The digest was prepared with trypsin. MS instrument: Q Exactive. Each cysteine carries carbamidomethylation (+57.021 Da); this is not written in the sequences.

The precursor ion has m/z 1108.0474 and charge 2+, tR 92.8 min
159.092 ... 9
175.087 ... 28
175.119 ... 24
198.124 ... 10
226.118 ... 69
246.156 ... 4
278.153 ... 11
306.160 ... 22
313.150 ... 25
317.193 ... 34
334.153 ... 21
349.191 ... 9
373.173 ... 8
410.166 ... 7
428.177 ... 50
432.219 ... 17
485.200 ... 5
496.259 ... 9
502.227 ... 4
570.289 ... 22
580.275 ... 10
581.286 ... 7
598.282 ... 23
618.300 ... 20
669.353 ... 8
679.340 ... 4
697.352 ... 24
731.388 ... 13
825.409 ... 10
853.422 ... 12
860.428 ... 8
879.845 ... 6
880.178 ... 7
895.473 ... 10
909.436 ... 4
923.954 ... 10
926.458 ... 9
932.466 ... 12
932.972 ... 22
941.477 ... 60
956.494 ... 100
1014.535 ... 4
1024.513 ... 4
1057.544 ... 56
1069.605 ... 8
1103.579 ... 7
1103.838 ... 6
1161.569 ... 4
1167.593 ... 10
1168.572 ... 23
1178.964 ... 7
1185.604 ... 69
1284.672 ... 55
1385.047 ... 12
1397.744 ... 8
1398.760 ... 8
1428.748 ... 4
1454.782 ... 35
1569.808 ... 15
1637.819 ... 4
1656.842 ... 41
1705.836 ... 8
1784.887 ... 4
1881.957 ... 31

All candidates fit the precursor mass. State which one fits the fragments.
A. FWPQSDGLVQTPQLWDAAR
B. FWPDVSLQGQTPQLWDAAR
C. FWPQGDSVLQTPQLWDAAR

Best fit: A

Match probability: 99%
Interpreted peaks: 159.092 = Imm-W; 175.119 = y1; 198.124 = internal-PQ-CO; 226.118 = internal-PQ; 246.156 = y2; 306.160 = a2; 313.150 = internal-PQS; 317.193 = y3; 334.153 = b2; 373.173 = internal-SDGL; 428.177 = internal-PQSD; 432.219 = y4; 485.200 = internal-PQSDG; 598.282 = internal-PQSDGL; 618.300 = y5; 731.388 = y6; 932.466 = y17-H2O 2+; 932.972 = y17-NH3 2+; 941.477 = y17 2+; 956.494 = y8; 1057.544 = y9; 1167.593 = y10-H2O; 1168.572 = y10-NH3; 1185.604 = y10; 1284.672 = y11; 1397.744 = y12; 1454.782 = y13; 1569.808 = y14; 1656.842 = y15; 1784.887 = y16; 1881.957 = y17